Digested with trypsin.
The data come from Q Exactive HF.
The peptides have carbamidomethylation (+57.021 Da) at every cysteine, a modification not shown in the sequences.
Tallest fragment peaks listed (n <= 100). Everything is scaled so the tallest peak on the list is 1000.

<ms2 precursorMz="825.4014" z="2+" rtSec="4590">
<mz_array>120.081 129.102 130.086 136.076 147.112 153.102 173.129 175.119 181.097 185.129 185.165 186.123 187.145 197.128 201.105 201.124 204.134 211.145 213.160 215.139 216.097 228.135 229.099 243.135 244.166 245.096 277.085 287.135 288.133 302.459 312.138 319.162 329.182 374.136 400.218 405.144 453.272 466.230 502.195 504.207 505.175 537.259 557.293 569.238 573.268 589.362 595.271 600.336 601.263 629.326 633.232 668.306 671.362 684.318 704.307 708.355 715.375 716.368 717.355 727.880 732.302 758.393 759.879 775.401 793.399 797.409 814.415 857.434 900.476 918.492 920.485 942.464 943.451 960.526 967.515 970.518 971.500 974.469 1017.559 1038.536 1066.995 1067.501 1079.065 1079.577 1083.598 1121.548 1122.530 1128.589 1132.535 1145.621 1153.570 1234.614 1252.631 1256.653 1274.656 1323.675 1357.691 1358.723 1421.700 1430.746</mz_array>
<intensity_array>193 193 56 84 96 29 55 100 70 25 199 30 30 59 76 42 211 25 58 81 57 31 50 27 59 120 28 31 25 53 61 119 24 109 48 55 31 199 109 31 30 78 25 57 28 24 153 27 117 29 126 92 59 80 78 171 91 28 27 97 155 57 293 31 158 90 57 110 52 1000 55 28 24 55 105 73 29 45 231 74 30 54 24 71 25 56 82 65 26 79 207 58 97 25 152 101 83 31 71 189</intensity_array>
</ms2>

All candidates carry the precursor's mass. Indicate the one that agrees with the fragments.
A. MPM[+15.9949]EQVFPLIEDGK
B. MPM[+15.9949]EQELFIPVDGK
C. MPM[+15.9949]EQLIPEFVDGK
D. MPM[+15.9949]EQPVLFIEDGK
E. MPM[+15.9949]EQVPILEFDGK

(E)

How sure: high, 99%
Peak annotations: 918.492 -> y8; 759.879 -> y13++; 1017.559 -> y9; 204.134 -> y2; 466.230 -> y4; 129.102 -> y1-H2O; 120.081 -> imm F; 708.355 -> y6; 793.399 -> prec-CH4SO++; 732.302 -> b6; 595.271 -> y5; 1274.656 -> y11; 633.232 -> b5; 245.096 -> PM[+15.9949] internal; 319.162 -> y3; 601.263 -> PM[+15.9949]EQV internal; 374.136 -> PM[+15.9949]E internal; 502.195 -> PM[+15.9949]EQ internal; 727.880 -> y13-CH4SO++; 147.112 -> y1; 668.306 -> b6-CH4SO; 1357.691 -> y12-CH4SO; 215.139 -> LE-CO internal; 1145.621 -> y10; 704.307 -> a6; 201.105 -> a2; 1421.700 -> y12; 1128.589 -> y10-NH3; 312.138 -> b3-CH4SO; 197.128 -> VP internal; 569.238 -> b5-CH4SO; 130.086 -> y1-NH3; 405.144 -> M[+15.9949]EQ internal; 900.476 -> y8-H2O; 229.099 -> b2; 228.135 -> QV internal; 504.207 -> M[+15.9949]EQV internal; 453.272 -> PILE internal; 505.175 -> b4; 186.123 -> y2-H2O; 629.326 -> y11-NH3++; 277.085 -> M[+15.9949]E internal; 243.135 -> LE internal; 600.336 -> PILEF internal; 211.145 -> PI internal; 1256.653 -> y11-H2O